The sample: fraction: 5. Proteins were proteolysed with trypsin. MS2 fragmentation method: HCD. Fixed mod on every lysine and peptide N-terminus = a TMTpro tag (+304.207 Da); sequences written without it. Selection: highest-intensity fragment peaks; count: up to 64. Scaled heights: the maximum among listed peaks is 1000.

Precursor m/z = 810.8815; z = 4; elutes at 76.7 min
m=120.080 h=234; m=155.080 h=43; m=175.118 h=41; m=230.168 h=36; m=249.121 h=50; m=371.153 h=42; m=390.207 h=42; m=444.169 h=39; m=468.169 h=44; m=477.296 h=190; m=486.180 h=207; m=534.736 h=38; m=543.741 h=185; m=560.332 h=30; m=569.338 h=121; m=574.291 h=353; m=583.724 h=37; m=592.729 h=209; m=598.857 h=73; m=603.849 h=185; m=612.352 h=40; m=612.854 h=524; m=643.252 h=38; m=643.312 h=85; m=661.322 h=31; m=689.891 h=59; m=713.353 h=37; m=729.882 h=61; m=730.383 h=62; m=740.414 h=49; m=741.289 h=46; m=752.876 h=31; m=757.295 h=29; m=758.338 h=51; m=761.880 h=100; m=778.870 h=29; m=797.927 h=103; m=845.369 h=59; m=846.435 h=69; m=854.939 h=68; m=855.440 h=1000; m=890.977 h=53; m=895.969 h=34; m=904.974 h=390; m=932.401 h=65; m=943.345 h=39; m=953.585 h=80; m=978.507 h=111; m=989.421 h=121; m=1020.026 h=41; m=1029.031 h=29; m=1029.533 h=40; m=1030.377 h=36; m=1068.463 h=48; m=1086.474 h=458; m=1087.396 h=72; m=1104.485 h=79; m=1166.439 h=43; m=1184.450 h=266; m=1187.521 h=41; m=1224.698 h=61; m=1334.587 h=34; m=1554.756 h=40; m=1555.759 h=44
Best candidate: SKEPSSPGTDDVFTPGSSDS(ph)PSSQR
Estimated confidence: 0.98
Monoisotopic mass: 3239.5117 Da
Error: -4.6 ppm
Matched intensity: 87%
Backbone bonds with an ion: 17 of 24
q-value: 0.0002
Residues the ladder does not order: S1-E3, P4-S5, P7-G8, S18-D19, P21-S22, S23-Q24
Peak identities: 175.12 [y1] | 390.21 [y3] | 574.29 [y5] | 741.29 [y6] | 943.35 [y8] | 1030.38 [y9] | 1087.40 [y10] | 1184.45 [y11] | 592.73 [y11^2] | 643.25 [y12^2] | 953.59 [b3] | 477.30 [b3^2] | 569.34 [b5^2] | 1224.70 [b6] | 612.85 [b6^2] | 689.89 [b8^2] | 740.41 [b9^2] | 797.93 [b10^2] | 855.44 [b11^2] | 904.97 [b12^2] | 978.51 [b13^2] | 1029.03 [b14^2] | 643.31 [y6-98] | 758.34 [y7-98] | 845.37 [y8-98] | 932.40 [y9-98] | 989.42 [y10-98] | 1086.47 [y11-98] | 1166.44 [y11-18] | 543.74 [y11-98^2] | 583.72 [y11-18^2] | 1187.52 [y12-98] | 1334.59 [y13-98] | 560.33 [b5-18^2] | 603.85 [b6-18^2] | 846.44 [b11-18^2] | 895.97 [b12-18^2] | 1020.03 [b14-18^2] | 155.08 [internal PG] | 249.12 [internal FT] | 371.15 [internal PGTD] | 444.17 [internal PGSSD] | 486.18 [internal PGTDD] | 120.08 [Imm-F] | 1029.53 [b14^2 iso1]